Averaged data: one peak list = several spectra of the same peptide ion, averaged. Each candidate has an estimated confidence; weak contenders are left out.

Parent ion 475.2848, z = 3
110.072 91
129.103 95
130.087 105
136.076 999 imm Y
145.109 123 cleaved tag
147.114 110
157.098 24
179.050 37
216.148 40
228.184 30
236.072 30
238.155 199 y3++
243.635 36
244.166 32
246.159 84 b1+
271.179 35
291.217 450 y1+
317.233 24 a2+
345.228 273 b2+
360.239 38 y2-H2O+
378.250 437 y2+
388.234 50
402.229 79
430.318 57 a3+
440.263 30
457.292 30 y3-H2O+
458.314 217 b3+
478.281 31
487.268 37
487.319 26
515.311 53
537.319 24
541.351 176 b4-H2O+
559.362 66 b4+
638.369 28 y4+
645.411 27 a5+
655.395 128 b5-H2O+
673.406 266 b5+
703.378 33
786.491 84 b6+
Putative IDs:
1) [iTRAQ4plex]-TVITNLYPSK[iTRAQ4plex] (0.99)
PTMs: an iTRAQ 4-plex tag on the N-terminus and an iTRAQ 4-plex tag on K10; Elemental formula: C60[13C]6H110N14[15N]2O18; Share of listed intensity explained: 78%; Backbone bonds with an ion: 9 of 9

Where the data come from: Species: Plasmodium falciparum. Fragmentation: HCD.